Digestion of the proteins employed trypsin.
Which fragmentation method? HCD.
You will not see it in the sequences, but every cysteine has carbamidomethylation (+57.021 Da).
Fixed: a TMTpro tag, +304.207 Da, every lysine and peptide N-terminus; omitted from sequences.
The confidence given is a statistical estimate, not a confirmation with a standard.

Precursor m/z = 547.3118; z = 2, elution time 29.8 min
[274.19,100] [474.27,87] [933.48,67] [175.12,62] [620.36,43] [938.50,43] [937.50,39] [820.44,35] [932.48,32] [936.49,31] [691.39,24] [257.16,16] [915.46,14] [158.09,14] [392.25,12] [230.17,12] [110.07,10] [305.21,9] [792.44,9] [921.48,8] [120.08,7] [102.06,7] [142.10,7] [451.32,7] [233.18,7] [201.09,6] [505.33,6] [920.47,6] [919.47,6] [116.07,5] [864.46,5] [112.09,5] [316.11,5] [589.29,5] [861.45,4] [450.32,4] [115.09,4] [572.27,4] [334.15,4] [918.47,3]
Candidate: SIDAEVR (prob. 99%)
Mods: only the fixed ones
Monoisotopic mass: 1092.6100 Da
Error: -0.9 ppm
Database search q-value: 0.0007
Protein match: Plakophilin-4 (PKP4, Q99569)
Protein positions: 626-632
Taxon: Homo sapiens
Order not shown by the fragments: none
Peak identities:
[274.19,100][y2] [474.27,87][y4] [933.48,67][?] [175.12,62][y1] [620.36,43][b3] [938.50,43][?] [937.50,39][?] [820.44,35][b5] [932.48,32][?] [936.49,31][?] [691.39,24][b4] [257.16,16][y2-NH3] [915.46,14][?] [158.09,14][y1-NH3] [392.25,12][b1] [230.17,12][?] [110.07,10][?] [305.21,9][tag ion] [792.44,9][a5] [921.48,8][?] [120.08,7][?] [102.06,7][immonium E] [142.10,7][?] [451.32,7][?] [233.18,7][?] [201.09,6][int AE] [505.33,6][b2] [920.47,6][?] [919.47,6][?] [116.07,5][?] [864.46,5][?] [112.09,5][immonium R-NH3] [316.11,5][int DAE] [589.29,5][y5] [861.45,4][?] [450.32,4][?] [115.09,4][?] [572.27,4][y5-NH3] [334.15,4][?] [918.47,3][?]